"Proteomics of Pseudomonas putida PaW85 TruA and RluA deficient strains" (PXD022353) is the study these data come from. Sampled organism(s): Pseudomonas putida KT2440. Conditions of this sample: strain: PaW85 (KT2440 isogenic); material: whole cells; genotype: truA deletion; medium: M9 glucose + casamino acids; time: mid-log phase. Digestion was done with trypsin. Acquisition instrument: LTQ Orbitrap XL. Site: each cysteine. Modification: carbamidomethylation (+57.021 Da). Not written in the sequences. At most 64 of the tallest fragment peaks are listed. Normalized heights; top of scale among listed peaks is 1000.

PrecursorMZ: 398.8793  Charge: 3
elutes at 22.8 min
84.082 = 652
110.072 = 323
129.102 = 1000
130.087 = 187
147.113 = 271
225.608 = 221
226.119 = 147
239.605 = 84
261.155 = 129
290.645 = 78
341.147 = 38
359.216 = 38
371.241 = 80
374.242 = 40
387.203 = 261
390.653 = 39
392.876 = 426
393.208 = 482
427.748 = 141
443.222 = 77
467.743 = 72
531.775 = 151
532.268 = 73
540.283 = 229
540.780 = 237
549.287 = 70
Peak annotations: 147.113 = y1 +K; 261.155 = y2 +N; 374.242 = y3 +L; 359.216 = y6++ +SQK; 427.748 = y7++ +H; 549.287 = y9++ +QD; 226.119 = b2 +PQ; 341.147 = b3 +D; 239.605 = b4++ +H; 467.743 = b8++; 129.102 = y1-H2O; 130.087 = y1-NH3; 540.283 = y9-H2O++; 540.780 = y9-NH3++; 392.876 = p-H2O+++; 393.208 = p-NH3+++; 84.082 = imm(K-NH3); 110.072 = imm(H)
Top candidate: PQDHSQKLNK - 99%
Mods: none
Molecular formula: C50H83N17O17
Theoretical neutral mass: 1193.6153 Da
Intensity explained: 82%
Bonds covered: 7 of 9
Protein match: Large ribosomal subunit protein uL4 (rplD, Q88QN4)
Location: 88-97
Organism: Pseudomonas putida
Residues the ladder does not order: S5-K7